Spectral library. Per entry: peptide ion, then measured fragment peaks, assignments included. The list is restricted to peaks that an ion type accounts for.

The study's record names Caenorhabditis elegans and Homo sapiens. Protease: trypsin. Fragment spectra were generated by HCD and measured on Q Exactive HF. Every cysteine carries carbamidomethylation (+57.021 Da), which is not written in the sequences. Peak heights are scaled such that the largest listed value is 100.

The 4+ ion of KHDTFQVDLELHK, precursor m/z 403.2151
120.081 100 imm(F)
129.102 24 y_1-18
130.087 19 y_1-17
147.113 30 y_1
249.135 13 b_2-17
266.161 22 b_2
284.172 27 y_2
315.160 6 b_5(2+)
320.195 7 y_5(2+)
370.672 6 b_6-17(2+)
377.708 6 y_6(2+)
379.185 6 b_6(2+)
380.195 10 internal-ELH
381.189 9 b_3
397.256 17 y_3
465.213 6 b_4-17
482.233 13 b_4
482.759 6 y_8-17(2+)
508.287 9 y_4-18
526.300 17 y_4
639.381 11 y_5
754.409 14 y_6
757.366 6 b_6
Est. probability: 99%

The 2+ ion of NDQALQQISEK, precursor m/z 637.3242
88.040 38 imm(D)
101.071 81 imm(Q)
129.102 23 y_1-18
130.086 18 y_1-17
147.113 46 y_1
157.134 7 internal-AL-28
172.108 7 internal-QA-28
185.128 7 internal-AL
200.103 15 internal-QA
202.082 40 a_2
212.067 12 b_2-18
213.052 8 b_2-17
217.082 8 internal-SE
230.077 70 b_2
242.150 20 internal-LQ
244.093 29 internal-DQ
257.124 25 internal-QQ
258.146 17 y_2-18
276.156 22 y_2
313.187 15 internal-QAL
315.130 18 internal-DQA
340.124 16 b_3-18
341.109 34 b_3-17
358.136 81 b_3
363.188 100 y_3
370.209 27 internal-LQQ
412.147 15 b_4-17
423.239 7 y_7(2+)
429.173 49 b_4
441.247 19 internal-QALQ
476.272 47 y_4
513.784 24 y_9-18(2+)
514.277 7 y_9-17(2+)
586.323 14 y_5-18
587.308 21 y_5-17
604.330 39 y_5
714.381 16 y_6-18
715.364 36 y_6-17
732.391 56 y_6
845.474 79 y_7
916.511 71 y_8
1027.547 15 y_9-17
1044.571 14 y_9
Est. probability: 99%